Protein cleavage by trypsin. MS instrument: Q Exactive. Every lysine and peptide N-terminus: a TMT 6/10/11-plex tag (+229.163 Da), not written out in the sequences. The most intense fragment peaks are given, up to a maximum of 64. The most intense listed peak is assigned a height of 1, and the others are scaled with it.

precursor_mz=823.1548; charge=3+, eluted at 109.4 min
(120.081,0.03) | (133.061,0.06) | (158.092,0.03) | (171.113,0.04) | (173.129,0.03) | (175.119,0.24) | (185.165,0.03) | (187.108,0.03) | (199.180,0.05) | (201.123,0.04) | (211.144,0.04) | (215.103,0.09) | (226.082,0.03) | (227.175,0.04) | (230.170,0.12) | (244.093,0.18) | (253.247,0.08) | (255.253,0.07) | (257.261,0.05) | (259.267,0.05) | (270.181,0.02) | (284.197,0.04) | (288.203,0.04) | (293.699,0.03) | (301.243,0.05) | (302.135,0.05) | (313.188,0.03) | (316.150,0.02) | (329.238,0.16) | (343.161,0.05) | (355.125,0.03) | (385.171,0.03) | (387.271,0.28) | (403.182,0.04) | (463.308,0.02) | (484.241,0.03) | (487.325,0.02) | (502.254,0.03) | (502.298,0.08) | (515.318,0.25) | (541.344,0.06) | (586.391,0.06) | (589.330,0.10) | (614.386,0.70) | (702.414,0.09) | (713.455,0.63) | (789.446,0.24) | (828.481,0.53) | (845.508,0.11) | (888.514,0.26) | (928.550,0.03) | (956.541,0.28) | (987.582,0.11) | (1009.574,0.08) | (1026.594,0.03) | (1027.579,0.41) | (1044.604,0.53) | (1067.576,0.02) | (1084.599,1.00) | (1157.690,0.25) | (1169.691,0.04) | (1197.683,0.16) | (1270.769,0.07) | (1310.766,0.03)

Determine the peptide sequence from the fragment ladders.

The precursor appears at m/z 823.1548 with charge 3+; its neutral mass is 2466.443 Da.

From the C-terminus, the y series, with water plus one proton (19.018) as its origin:
y1 175.119: +156.101 = R
y2 288.203: +113.084 = L/I
y3 387.271: +99.068 = V
y4 502.298: +115.027 = D
y5 589.330: +87.032 = S
y6 702.414: +113.084 = L/I
y7 789.446: +87.032 = S
y8 888.514: +99.068 = V
y9 987.582: +99.068 = V
y10 1044.604: +57.022 = G
y11 1157.690: +113.086 = L/I
y12 1270.769: +113.079 = L/I
Difference between MH+ and the last y ion: 1196.68 = residues not identified by this step

b series | from N-terminus | start H+ (1.007):
b1 329.238: +328.231 = V with the terminal +229.16
b2 515.318: +186.080 = W
b3 614.386: +99.068 = V
b4 713.455: +99.069 = V
b5 828.481: +115.026 = D
b6 956.541: +128.060 = Q
b7 1027.579: +71.038 = A
b8 1084.599: +57.020 = G
b9 1197.683: +113.084 = L/I
b10 1310.766: +113.083 = L/I

The match is VWVVDQAGLLIGVVSLSDVIR (calculated mass 2466.441 Da). The ladders do not distinguish L from I.

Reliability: very high, 99%
Ion assignments: 158.092 -> y1-NH3+, 171.113 -> int(GL), 173.129 -> int(SL-CO), 175.119 -> y1+, 187.108 -> int(VS), 199.180 -> int(LL-CO), 201.123 -> int(SL), 215.103 -> int(VD), 227.175 -> int(LL), 230.170 -> intact tag, 244.093 -> int(DQ), 270.181 -> int(IGV), 284.197 -> int(GLL), 288.203 -> y2+, 301.243 -> a1+, 302.135 -> int(SDV), 316.150 -> int(LSD), 329.238 -> b1+, 343.161 -> int(VDQ), 387.271 -> y3+, 403.182 -> int(SLSD), 487.325 -> a2+, 502.298 -> y4+, 515.318 -> b2+, 586.391 -> a3+, 589.330 -> y5+, 614.386 -> b3+, 702.414 -> y6+, 713.455 -> b4+, 789.446 -> y7+, 828.481 -> b5+, 888.514 -> y8+, 928.550 -> a6+, 956.541 -> b6+, 987.582 -> y9+, 1009.574 -> b7-H2O+, 1026.594 -> y10-H2O+, 1027.579 -> b7+, 1044.604 -> y10+, 1067.576 -> b8-NH3+, 1084.599 -> b8+, 1157.690 -> y11+, 1169.691 -> a9+, 1197.683 -> b9+, 1270.769 -> y12+, 1310.766 -> b10+